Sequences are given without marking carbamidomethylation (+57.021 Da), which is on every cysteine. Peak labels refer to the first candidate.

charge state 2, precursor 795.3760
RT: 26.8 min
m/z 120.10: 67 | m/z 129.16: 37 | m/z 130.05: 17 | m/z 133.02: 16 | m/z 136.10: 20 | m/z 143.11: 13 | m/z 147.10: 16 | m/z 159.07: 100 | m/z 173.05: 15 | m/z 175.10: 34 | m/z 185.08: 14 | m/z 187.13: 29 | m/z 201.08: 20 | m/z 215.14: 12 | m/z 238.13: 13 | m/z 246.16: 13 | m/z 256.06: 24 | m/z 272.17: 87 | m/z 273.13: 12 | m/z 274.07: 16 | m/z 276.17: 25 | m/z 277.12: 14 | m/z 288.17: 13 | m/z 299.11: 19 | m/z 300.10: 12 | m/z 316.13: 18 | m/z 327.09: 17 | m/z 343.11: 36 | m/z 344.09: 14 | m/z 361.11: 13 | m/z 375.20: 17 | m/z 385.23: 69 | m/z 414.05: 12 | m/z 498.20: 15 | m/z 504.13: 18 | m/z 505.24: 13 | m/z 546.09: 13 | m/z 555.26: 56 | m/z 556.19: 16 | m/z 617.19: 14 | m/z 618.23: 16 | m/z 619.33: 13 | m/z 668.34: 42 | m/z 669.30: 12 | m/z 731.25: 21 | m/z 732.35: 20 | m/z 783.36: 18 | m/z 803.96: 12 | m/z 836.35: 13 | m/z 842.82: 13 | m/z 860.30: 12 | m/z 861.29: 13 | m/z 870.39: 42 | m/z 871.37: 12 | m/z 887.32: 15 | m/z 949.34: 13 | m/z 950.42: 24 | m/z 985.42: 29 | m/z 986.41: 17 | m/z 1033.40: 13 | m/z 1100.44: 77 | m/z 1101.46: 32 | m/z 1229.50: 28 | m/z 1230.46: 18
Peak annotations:
* 175.10 = y1 +R
* 272.17 = y2 +P
* 385.23 = y3 +I
* 498.20 = y4 +I
* 555.26 = y5 +G
* 668.34 = y6 +I
* 783.36 = y7 +D
* 870.39 = y8 +S
* 985.42 = y9 +D
* 1100.44 = y10 +D
* 1229.50 = y11 +E
* 361.11 = b3 +SSW
* 343.11 = b3-H2O
* 147.10 = a2
* 159.07 = imm W
* 556.19 = y5 M+1
* 669.30 = y6 M+1
* 871.37 = y8 M+1
* 986.41 = y9 M+1
* 1101.46 = y10 M+1
* 1230.46 = y11 M+1
Call: SSWEDDSDIGIIPR (very high)
Mods: none; Molecular formula: C68H104N18O26; Monoisotopic mass: 1588.7369 Da; Error: +0.3 ppm; Matched intensity: 51%; Bond coverage: 11 of 13; From protein: Kinesin-like protein Klp61F (Klp61F, P46863); Protein's organism: Drosophila melanogaster; Order not shown by the fragments: S1-W3

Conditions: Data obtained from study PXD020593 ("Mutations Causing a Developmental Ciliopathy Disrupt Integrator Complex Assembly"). Organisms in this study: Drosophila melanogaster and Homo sapiens. The sample: strain: S2. Cleavage enzyme: trypsin. The spectra were recorded on Orbitrap Fusion. Fragment m/z values are accurate only to about 0.5.